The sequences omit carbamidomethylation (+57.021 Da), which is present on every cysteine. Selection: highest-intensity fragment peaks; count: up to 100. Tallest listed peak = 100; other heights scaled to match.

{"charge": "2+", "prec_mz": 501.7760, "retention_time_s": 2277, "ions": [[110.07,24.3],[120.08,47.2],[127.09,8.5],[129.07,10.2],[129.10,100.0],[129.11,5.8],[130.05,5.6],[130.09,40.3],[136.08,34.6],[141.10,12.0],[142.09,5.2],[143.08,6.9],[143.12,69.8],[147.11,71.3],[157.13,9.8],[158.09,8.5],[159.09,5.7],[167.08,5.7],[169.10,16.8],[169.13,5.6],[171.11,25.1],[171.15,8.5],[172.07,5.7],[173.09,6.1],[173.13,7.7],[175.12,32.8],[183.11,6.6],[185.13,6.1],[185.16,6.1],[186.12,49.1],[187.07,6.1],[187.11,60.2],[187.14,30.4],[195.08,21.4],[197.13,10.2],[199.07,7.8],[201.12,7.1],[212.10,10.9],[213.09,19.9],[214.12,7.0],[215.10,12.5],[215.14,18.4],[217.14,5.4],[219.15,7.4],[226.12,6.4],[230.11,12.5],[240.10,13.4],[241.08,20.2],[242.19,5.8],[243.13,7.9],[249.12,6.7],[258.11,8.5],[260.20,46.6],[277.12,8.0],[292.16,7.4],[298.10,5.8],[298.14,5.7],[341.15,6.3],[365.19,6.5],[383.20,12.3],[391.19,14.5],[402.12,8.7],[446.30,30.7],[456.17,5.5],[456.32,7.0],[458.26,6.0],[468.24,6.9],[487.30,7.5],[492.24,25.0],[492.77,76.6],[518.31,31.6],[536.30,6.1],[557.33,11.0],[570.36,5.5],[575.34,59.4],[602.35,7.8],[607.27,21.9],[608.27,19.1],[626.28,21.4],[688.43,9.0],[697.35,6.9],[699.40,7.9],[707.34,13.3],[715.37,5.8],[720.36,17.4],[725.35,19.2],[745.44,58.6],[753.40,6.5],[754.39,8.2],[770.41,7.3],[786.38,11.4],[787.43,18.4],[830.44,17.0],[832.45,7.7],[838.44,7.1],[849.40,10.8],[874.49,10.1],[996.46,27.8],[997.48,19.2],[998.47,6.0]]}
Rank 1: QEGLESVLK
Chance of being right: 0.99
Modified residues: none
Elemental formula: C43H75N11O16
Calculated mass: 1001.5393 Da
Precursor error: -1.9 ppm
Bonds covered: 7 of 8
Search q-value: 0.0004
Precursor neutral mass: 1001.537 Da
Peak assignments: 147.11 [y1], 260.20 [y2], 446.30 [y4], 575.34 [y5], 688.43 [y6], 745.44 [y7], 874.49 [y8], 258.11 [b2], 129.10 [y1-H2O], 130.09 [y1-NH3], 242.19 [y2-H2O], 215.14 [y4-NH3 2+], 557.33 [y5-H2O], 240.10 [b2-H2O], 241.08 [b2-NH3], 298.10 [b3-NH3], 626.28 [b6-H2O], 725.35 [b7-H2O], 230.11 [a2], 492.77 [p-H2O 2+]

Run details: Species listed for the study: Homo sapiens and Mus musculus. Sample conditions: strain: C57BL/6; material: cerebellum; genotype: Sacs knockout; extract: whole tissue lysate (8 M urea); method: Orbitrap Exploris 480. Cleavage enzyme: trypsin. Fragmentation | HCD.